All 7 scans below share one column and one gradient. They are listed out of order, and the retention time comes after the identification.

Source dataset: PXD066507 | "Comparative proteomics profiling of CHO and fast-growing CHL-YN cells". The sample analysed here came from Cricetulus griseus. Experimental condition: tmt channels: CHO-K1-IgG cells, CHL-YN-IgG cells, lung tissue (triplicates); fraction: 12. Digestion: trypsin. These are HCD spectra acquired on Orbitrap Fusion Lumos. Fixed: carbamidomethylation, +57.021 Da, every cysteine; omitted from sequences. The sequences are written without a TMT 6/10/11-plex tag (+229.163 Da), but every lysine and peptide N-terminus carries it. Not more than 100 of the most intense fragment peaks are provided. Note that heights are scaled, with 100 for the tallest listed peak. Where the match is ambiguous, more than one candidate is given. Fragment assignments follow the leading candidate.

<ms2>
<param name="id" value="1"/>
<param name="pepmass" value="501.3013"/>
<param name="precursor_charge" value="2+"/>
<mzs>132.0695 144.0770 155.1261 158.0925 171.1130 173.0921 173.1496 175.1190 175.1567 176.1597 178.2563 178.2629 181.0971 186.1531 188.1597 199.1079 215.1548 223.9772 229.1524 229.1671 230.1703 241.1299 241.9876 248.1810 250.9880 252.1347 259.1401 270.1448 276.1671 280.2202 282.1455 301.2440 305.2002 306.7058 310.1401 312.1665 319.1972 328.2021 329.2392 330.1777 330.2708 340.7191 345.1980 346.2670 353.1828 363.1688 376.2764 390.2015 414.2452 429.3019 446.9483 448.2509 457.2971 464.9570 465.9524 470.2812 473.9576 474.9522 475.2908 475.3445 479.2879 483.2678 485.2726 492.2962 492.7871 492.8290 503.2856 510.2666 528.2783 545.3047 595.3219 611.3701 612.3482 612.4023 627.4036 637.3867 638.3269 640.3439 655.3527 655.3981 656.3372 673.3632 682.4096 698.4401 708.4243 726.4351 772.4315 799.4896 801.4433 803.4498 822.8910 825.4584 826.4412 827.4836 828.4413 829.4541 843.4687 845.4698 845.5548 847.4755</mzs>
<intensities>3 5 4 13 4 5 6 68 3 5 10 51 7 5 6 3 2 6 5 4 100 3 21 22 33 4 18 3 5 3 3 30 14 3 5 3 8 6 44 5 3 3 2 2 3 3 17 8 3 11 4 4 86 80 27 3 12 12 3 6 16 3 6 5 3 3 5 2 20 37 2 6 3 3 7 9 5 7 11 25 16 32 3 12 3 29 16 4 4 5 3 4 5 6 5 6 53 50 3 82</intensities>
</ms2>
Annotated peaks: 158.0925 (y1-NH3+), 175.1190 (y1+), 230.1703 (whole tag), 252.1347 (int. PTA-H2O), 259.1401 (y2-NH3+), 270.1448 (int. PTA), 276.1671 (y2+), 301.2440 (a1+), 329.2392 (b1+), 330.1777 (y3-NH3+), 429.3019 (a2+), 448.2509 (y4+), 457.2971 (b2+), 492.2962 (prec-H2O++), 492.7871 (prec-NH3++), 528.2783 (y5-NH3+), 545.3047 (y5+), 627.4036 (a4+), 637.3867 (b4-H2O+), 655.3527 (y6-H2O+), 655.3981 (b4+), 656.3372 (y6-NH3+), 673.3632 (y6+), 698.4401 (a5+), 708.4243 (b5-H2O+), 726.4351 (b5+), 799.4896 (a6+), 827.4836 (b6+)
Match: VQPTATR [almost certain, 99%]
RT: 20.7 min

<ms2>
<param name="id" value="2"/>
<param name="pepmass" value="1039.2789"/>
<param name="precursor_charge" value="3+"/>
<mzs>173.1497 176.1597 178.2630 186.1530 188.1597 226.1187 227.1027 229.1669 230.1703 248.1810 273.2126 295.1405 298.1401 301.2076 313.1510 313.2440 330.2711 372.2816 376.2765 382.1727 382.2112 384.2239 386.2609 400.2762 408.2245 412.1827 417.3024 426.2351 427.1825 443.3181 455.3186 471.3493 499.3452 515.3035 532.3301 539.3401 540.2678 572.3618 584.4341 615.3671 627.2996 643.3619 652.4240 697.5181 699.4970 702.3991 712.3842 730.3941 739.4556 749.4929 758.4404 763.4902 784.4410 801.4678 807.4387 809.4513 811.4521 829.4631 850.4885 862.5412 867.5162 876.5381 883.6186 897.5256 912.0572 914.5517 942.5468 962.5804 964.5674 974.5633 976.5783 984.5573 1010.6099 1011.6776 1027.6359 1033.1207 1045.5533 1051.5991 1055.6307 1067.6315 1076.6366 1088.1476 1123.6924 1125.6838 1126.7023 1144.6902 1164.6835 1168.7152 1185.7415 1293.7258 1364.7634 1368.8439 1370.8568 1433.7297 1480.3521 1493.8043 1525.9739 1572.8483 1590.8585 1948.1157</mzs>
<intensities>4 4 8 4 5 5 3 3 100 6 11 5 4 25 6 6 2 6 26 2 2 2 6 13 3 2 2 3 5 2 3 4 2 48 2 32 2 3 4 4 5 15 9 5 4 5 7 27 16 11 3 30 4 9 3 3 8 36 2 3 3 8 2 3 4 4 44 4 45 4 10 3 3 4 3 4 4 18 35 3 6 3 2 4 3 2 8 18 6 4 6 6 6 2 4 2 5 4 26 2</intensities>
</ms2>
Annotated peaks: 226.1187 (int. PQ), 227.1027 (int. PE), 230.1703 (whole tag), 273.2126 (a1+), 295.1405 (int. SPQ-H2O), 298.1401 (int. PEA), 301.2076 (b1+), 313.1510 (int. SPQ), 372.2816 (a2+), 376.2765 (y1+), 400.2762 (b2+), 426.2351 (int. LSPQ), 427.1825 (int. PEAE), 455.3186 (int. KP), 471.3493 (int. LK), 515.3035 (b3+), 539.3401 (y2+), 540.2678 (int. PEAEL), 584.4341 (int. LLK), 615.3671 (a4+), 627.2996 (int. PEAELS), 643.3619 (b4+), 652.4240 (y3+), 697.5181 (int. LLLK), 702.3991 (a5+), 712.3842 (b5-H2O+), 730.3941 (b5+), 739.4556 (y4+), 763.4902 (b10++), 801.4678 (a6+), 811.4521 (b6-H2O+), 829.4631 (b6+), 850.4885 (y5-NH3+), 867.5162 (y5+), 876.5381 (b12++), 912.0572 (b13++), 914.5517 (a7+), 942.5468 (b7+), 964.5674 (y6+), 974.5633 (y13++), 976.5783 (b14++), 1027.6359 (a8+), 1033.1207 (b15++), 1051.5991 (y7+), 1055.6307 (b8+), 1067.6315 (b16-H2O++), 1076.6366 (b16++), 1164.6835 (y8+), 1168.7152 (b9+), 1293.7258 (y9+), 1364.7634 (y10+), 1493.8043 (y11+), 1525.9739 (b10+), 1572.8483 (y12-H2O+), 1590.8585 (y12+), 1948.1157 (y13+)
Match: AVDQSVLLLKPEAELSPQSIYK [almost certain, 99%]
Likely also present: TQLWASEPGTPPVPTSLPSQNPILK [z=3] - 572.3618 (b3+), 699.4970 (y4+), 758.4404 (b4+), 1045.5533 (b7+), 1125.6838 (y8+)
RT: 67.9 min

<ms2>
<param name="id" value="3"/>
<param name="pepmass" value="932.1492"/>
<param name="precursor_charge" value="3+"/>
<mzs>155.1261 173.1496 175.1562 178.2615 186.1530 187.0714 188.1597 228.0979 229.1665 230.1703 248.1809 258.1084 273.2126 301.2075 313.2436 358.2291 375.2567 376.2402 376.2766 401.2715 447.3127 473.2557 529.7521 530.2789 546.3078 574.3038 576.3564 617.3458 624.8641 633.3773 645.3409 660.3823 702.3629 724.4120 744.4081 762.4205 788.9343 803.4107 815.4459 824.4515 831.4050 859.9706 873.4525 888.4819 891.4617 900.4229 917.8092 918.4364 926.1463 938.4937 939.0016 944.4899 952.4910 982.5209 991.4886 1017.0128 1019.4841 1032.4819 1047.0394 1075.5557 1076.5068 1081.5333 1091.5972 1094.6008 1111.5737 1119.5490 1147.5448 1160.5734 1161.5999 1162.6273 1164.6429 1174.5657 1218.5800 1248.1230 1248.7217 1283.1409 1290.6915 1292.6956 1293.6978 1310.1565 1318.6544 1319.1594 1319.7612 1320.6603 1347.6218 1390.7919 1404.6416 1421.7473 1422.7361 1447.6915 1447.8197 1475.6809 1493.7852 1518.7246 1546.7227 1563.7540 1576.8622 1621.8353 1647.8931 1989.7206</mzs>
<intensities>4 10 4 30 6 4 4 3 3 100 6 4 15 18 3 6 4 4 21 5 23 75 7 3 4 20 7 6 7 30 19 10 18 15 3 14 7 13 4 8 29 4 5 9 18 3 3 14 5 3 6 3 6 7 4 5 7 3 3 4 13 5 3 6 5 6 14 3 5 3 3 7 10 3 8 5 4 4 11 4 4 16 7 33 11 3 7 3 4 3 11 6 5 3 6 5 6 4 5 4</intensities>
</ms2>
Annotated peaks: 187.0714 (int. GE), 230.1703 (whole tag), 258.1084 (int. AGE), 273.2126 (a1+), 301.2075 (b1+), 358.2291 (b2+), 376.2766 (y1+), 447.3127 (y2+), 473.2557 (b3+), 546.3078 (a4+), 574.3038 (b4+), 576.3564 (y3+), 617.3458 (a5+), 624.8641 (y7++), 633.3773 (y4+), 645.3409 (b5+), 660.3823 (y8++), 702.3629 (b6+), 724.4120 (y10++), 744.4081 (y5-H2O+), 762.4205 (y5+), 788.9343 (y11++), 803.4107 (a7+), 815.4459 (y12-H2O++), 824.4515 (y12++), 831.4050 (b7+), 859.9706 (y13++), 873.4525 (y6-H2O+), 888.4819 (y14++), 891.4617 (y6+), 900.4229 (b8-H2O+), 918.4364 (b8+), 926.1463 (prec-H2O+++), 939.0016 (y15++), 952.4910 (b17++), 982.5209 (y16++), 991.4886 (a9+), 1017.0128 (b18++), 1019.4841 (b9+), 1047.0394 (y17++), 1075.5557 (y18++), 1076.5068 (b10+), 1081.5333 (b19++), 1119.5490 (a11+), 1147.5448 (b11+), 1161.5999 (y20++), 1174.5657 (b21++), 1218.5800 (b12+), 1248.7217 (y7+), 1319.7612 (y8+), 1347.6218 (b13+), 1390.7919 (y9+), 1404.6416 (b14+), 1447.6915 (a15+), 1447.8197 (y10+), 1475.6809 (b15+), 1518.7246 (a16+), 1546.7227 (b16+), 1576.8622 (y11+), 1647.8931 (y12+)
Match: AGDTAGESTGAAEGAAKEEGEAK [almost certain, 99%]
RT: 40.1 min

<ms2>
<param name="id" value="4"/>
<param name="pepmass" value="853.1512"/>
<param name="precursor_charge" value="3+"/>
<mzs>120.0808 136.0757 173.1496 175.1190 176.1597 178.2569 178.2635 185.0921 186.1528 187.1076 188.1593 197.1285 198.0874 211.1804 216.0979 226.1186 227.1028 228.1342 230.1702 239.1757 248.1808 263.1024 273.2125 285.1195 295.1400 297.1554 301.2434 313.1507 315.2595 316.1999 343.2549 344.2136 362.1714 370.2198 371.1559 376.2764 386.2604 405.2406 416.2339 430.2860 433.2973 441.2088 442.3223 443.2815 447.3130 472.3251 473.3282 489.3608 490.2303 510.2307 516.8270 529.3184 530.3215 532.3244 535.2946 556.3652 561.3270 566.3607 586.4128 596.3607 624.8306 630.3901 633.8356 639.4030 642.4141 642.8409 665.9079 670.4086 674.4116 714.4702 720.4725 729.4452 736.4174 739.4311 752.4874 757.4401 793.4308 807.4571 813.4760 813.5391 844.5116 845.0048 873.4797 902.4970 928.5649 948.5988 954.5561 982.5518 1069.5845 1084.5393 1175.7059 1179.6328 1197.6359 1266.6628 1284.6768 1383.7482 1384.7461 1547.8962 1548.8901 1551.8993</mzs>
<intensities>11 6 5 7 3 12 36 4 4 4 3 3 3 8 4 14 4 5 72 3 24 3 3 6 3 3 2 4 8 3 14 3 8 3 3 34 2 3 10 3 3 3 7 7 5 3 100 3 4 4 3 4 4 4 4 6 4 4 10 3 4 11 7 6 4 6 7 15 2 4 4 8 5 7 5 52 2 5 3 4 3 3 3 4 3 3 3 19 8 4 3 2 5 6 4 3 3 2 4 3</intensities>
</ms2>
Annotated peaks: 120.0808 (imm F), 185.0921 (int. SP), 187.1076 (int. SV), 198.0874 (int. QS-H2O), 216.0979 (int. QS), 226.1186 (int. PQ), 228.1342 (int. VQ), 230.1702 (whole tag), 263.1024 (int. FD), 295.1400 (int. SPQ-H2O), 313.1507 (int. SPQ), 315.2595 (a1+), 343.2549 (b1+), 362.1714 (int. VFD), 376.2764 (y1+), 441.2088 (int. PQSQ), 442.3223 (b2+), 473.3282 (y2+), 490.2303 (int. FDVQ), 529.3184 (y7-H2O++), 556.3652 (b3+), 586.4128 (y3+), 642.4141 (a4+), 670.4086 (b4+), 714.4702 (y4+), 729.4452 (a5+), 736.4174 (y11-NH3++), 739.4311 (b5-H2O+), 757.4401 (b5+), 813.5391 (y5+), 928.5649 (y6+), 954.5561 (a7+), 982.5518 (b7+), 1069.5845 (b8+), 1179.6328 (b9-H2O+), 1197.6359 (b9+), 1266.6628 (b10-H2O+), 1284.6768 (b10+), 1383.7482 (b11+), 1384.7461 (b11+ 13C)
Match: LVNNSPQSQSVVFDVQIPK [almost certain, 99%]
RT: 66.5 min

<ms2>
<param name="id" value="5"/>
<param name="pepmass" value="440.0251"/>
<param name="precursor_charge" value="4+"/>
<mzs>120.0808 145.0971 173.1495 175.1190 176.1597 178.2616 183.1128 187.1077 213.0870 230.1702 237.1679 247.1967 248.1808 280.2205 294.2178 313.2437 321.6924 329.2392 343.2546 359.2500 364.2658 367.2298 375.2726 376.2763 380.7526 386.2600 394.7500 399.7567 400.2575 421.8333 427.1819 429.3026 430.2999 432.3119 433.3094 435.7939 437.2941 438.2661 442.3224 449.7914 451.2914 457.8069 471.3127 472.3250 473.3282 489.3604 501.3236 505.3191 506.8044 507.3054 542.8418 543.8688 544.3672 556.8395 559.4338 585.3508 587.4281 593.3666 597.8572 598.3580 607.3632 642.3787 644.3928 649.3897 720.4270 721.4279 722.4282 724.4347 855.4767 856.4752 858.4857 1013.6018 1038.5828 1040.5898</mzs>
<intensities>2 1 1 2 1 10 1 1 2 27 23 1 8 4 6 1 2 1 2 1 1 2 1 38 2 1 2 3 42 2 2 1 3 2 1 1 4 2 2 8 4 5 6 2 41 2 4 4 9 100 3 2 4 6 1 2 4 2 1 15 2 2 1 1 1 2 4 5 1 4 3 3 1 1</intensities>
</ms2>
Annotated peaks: 213.0870 (int. PD), 230.1702 (whole tag), 237.1679 (y2++), 294.2178 (b1++), 359.2500 (y1-NH3+), 376.2763 (y1+), 400.2575 (b3++), 427.1819 (int. PDVD), 449.7914 (b4++), 473.3282 (y2+), 507.3054 (b5++), 544.3672 (y3+), 556.8395 (b6++), 559.4338 (a1+), 587.4281 (b1+), 598.3580 (b7-H2O++), 607.3632 (b7++), 1013.6018 (b5+)
Match: KPDVDVTAPK [almost certain, 99%]
RT: 42.8 min

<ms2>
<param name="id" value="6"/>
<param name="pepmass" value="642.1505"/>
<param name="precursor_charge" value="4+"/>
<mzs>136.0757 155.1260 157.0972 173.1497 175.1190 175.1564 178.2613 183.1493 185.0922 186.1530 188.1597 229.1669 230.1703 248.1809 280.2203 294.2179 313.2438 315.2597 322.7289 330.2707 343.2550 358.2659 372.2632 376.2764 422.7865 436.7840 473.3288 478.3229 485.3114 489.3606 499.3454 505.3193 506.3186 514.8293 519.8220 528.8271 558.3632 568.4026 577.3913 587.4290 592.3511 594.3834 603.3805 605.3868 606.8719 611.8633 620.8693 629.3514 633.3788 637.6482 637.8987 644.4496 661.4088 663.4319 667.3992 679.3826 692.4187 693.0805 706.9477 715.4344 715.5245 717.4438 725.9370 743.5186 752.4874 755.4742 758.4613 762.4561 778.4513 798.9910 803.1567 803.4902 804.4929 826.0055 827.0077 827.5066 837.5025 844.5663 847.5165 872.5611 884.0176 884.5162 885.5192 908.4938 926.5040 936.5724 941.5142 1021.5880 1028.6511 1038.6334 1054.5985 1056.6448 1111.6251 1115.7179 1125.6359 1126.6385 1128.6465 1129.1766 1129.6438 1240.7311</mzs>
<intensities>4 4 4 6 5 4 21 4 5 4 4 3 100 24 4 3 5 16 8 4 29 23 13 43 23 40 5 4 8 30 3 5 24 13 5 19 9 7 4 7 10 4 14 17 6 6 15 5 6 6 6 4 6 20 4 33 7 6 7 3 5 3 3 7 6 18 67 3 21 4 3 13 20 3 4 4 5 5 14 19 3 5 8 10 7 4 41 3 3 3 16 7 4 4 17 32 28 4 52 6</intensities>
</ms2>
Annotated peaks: 230.1703 (whole tag), 294.2179 (b1++), 322.7289 (b2++), 358.2659 (y1-H2O+), 372.2632 (b3++), 376.2764 (y1+), 436.7840 (b4++), 485.3114 (b5++), 489.3606 (y2+), 519.8220 (b6-H2O++), 528.8271 (b6++), 558.3632 (y6++), 568.4026 (int. PIK), 587.4290 (b1+), 603.3805 (b11+++), 611.8633 (b8-H2O++), 620.8693 (b8++), 637.6482 (prec-H2O++++), 637.8987 (prec-NH3++++), 644.4496 (b2+), 661.4088 (y4+), 663.4319 (y8++), 693.0805 (b14+++), 706.9477 (y9++), 715.5245 (a3+), 725.9370 (b10++), 743.5186 (b3+), 752.4874 (int. PSPIK), 755.4742 (y10++), 758.4613 (y5+), 798.9910 (y11++), 837.5025 (int. PIKPGD), 844.5663 (a4+), 847.5165 (y12++), 872.5611 (b4+), 1028.6511 (a6+), 1038.6334 (b6-H2O+), 1056.6448 (b6+), 1115.7179 (y6+), 1240.7311 (b8+)
Match: KGVEPSPSPIKPGDIK [almost certain, 99%]
Likely also present: LYVSSEK [z=2] - 505.3193 (y2+), 506.3186 (b2+), 592.3511 (y3+), 605.3868 (b3+), 679.3826 (y4+), 692.4187 (b4+), 778.4513 (y5+), 908.4938 (b6+), 941.5142 (y6+)
RT: 46.1 min

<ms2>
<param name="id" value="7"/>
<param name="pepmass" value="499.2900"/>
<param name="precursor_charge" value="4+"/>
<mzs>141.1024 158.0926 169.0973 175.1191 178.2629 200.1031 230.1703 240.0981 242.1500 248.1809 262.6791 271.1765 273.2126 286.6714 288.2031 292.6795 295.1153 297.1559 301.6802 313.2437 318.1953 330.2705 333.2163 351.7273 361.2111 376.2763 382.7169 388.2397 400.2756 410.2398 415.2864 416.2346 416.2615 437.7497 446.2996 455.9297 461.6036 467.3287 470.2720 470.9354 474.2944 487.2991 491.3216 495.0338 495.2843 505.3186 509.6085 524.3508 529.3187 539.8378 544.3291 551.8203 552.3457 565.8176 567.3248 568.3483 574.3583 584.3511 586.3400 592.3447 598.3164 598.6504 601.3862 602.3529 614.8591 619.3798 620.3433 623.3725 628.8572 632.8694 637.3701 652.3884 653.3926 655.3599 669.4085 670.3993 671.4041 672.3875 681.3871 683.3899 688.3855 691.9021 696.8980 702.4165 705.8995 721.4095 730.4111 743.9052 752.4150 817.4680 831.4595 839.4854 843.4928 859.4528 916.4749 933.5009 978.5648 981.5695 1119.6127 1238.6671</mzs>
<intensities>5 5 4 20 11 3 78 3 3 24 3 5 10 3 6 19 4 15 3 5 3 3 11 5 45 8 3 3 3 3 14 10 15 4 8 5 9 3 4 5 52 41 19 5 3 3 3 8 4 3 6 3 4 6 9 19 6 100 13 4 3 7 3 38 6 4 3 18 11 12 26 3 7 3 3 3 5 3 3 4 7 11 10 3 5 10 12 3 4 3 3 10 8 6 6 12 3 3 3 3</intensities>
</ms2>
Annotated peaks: 141.1024 (int. PA-CO), 158.0926 (y1-NH3+), 169.0973 (int. PA), 175.1191 (y1+), 200.1031 (int. AQ), 230.1703 (whole tag), 242.1500 (int. LQ), 271.1765 (y2-NH3+), 288.2031 (y2+), 292.6795 (y5++), 297.1559 (int. PAQ), 333.2163 (a1+), 361.2111 (b1+), 410.2398 (int. PAQL), 415.2864 (int. GK), 416.2615 (y3+), 446.2996 (a2+), 470.2720 (y4-NH3+), 470.9354 (b8+++), 474.2944 (b2+), 487.2991 (y4+), 495.0338 (prec-NH3++++), 495.2843 (prec-NH3++++ 13C), 539.8378 (y7++), 544.3291 (int. EGK), 552.3457 (int. GKH), 567.3248 (y5-NH3+), 568.3483 (y8++), 574.3583 (a3+), 584.3511 (y5+), 602.3529 (b3+), 628.8572 (b7-NH3++), 632.8694 (y9++), 637.3701 (b7++), 672.3875 (int. QEGK), 681.3871 (int. EGKH), 688.3855 (y10-NH3++), 696.8980 (y10++), 702.4165 (a4+), 705.8995 (b8++), 721.4095 (y6+), 730.4111 (b4+), 752.4150 (y11-NH3++), 817.4680 (y12++), 831.4595 (a5+), 859.4528 (b5+), 916.4749 (b6+)
Match: MLQQEGKHPAQLR [almost certain, 99%]
RT: 36.1 min